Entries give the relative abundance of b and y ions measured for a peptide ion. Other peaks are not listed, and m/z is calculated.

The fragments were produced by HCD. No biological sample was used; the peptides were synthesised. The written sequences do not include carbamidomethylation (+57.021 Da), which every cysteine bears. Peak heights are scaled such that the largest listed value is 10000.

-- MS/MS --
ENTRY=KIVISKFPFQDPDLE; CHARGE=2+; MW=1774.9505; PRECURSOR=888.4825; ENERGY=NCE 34
m=148.06 i=1257 y_1
m=242.19 i=2587 b_2
m=261.14 i=3683 y_2
m=341.25 i=3875 b_3
m=376.17 i=523 y_3
m=454.34 i=2732 b_4
m=473.22 i=10000 y_4
m=541.37 i=1472 b_5
m=588.25 i=1503 y_5
m=594.86 i=409 b_10++
m=652.37 i=1649 b_11++
m=669.47 i=2275 b_6
m=716.31 i=697 y_6
m=718.36 i=373 y_12++
m=758.41 i=2696 b_13++
m=814.96 i=597 b_14++
m=816.53 i=4652 b_7
m=824.44 i=172 y_14++
m=863.38 i=180 y_7
m=913.59 i=280 b_8
m=960.43 i=4024 y_8
m=1060.66 i=727 b_9
m=1107.50 i=1475 y_9
m=1188.71 i=1170 b_10
m=1235.59 i=411 y_10
m=1303.74 i=1952 b_11
m=1322.63 i=1455 y_11
m=1435.71 i=766 y_12
m=1534.78 i=411 y_13

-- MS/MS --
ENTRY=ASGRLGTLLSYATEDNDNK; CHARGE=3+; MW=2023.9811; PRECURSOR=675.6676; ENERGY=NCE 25
m=131.08 i=159 y_2++
m=147.11 i=622 y_1
m=159.08 i=291 b_2
m=261.16 i=1409 y_2
m=322.18 i=147 b_7++
m=372.20 i=276 b_4
m=376.18 i=512 y_3
m=378.72 i=1037 b_8++
m=418.18 i=1161 y_7++
m=435.26 i=2003 b_9++
m=453.69 i=629 y_8++
m=478.78 i=2634 b_10++
m=485.28 i=359 b_5
m=490.23 i=1052 y_4
m=535.23 i=916 y_9++
m=542.30 i=597 b_6
m=560.31 i=1259 b_11++
m=578.74 i=471 y_10++
m=595.83 i=1664 b_12++
m=605.25 i=2822 y_5
m=635.28 i=250 y_11++
m=643.35 i=1151 b_7
m=646.35 i=1011 b_13++
m=734.30 i=3394 y_6
m=756.44 i=5156 b_8
m=827.40 i=419 y_15++
m=835.34 i=10000 y_7
m=869.52 i=4060 b_9
m=882.92 i=543 b_17++
m=906.38 i=7651 y_8
m=956.55 i=3867 b_10
m=1069.44 i=2255 y_9
m=1119.62 i=1233 b_11
m=1156.48 i=2825 y_10
m=1190.65 i=719 b_12
m=1269.56 i=312 y_11

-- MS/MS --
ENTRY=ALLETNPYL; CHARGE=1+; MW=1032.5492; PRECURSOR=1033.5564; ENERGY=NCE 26
m=185.13 i=564 b_2
m=295.17 i=1057 y_2
m=298.21 i=1445 b_3
m=392.22 i=10000 y_3
m=427.26 i=2500 b_4
m=506.26 i=4482 y_4
m=528.30 i=1913 b_5
m=607.31 i=4175 y_5
m=642.35 i=5278 b_6
m=736.35 i=397 y_6
m=739.40 i=1117 b_7
m=849.44 i=1074 y_7
m=902.46 i=1373 b_8

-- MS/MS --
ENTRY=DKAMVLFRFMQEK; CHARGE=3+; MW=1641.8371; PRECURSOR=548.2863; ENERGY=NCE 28
m=147.11 i=921 y_1
m=244.13 i=1028 b_2
m=276.16 i=175 y_2
m=315.17 i=561 b_3
m=446.21 i=166 b_4
m=481.27 i=157 b_8++
m=493.25 i=104 y_7++
m=545.28 i=130 b_5
m=549.79 i=657 y_8++
m=599.33 i=1144 y_9++
m=620.32 i=103 b_10++
m=664.85 i=3015 y_10++
m=700.36 i=10000 y_11++
m=748.87 i=265 b_12++
m=985.49 i=132 y_7

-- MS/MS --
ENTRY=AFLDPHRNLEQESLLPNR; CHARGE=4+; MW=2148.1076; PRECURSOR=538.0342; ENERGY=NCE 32
m=175.12 i=1748 y_1
m=193.61 i=1316 y_3++
m=219.11 i=1422 b_2
m=250.15 i=207 y_4++
m=289.16 i=392 y_2
m=332.20 i=334 b_3
m=386.21 i=10000 y_3
m=447.22 i=640 b_4
m=476.24 i=336 b_8++
m=499.30 i=2500 y_4
m=513.25 i=230 b_13+++
m=532.79 i=272 b_9++
m=568.30 i=848 y_14+++
m=597.31 i=894 b_10++
m=612.38 i=1019 y_5
m=644.34 i=1175 y_16+++
m=661.34 i=1840 b_11++
m=699.41 i=830 y_6
m=725.86 i=2117 b_12++
m=769.37 i=2961 b_13++
m=803.43 i=320 y_13++
m=828.46 i=416 y_7
m=851.95 i=404 y_14++
m=1064.56 i=251 b_9
m=1193.61 i=456 b_10

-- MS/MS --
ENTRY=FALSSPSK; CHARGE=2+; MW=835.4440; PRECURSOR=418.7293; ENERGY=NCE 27
m=147.11 i=249 y_1
m=219.11 i=4680 b_2
m=234.14 i=216 y_2
m=309.68 i=330 y_6++
m=331.20 i=2852 y_3
m=332.20 i=489 b_3
m=418.23 i=1573 y_4
m=419.23 i=363 b_4
m=505.26 i=4048 y_5
m=506.26 i=612 b_5
m=618.35 i=10000 y_6
m=689.38 i=4836 y_7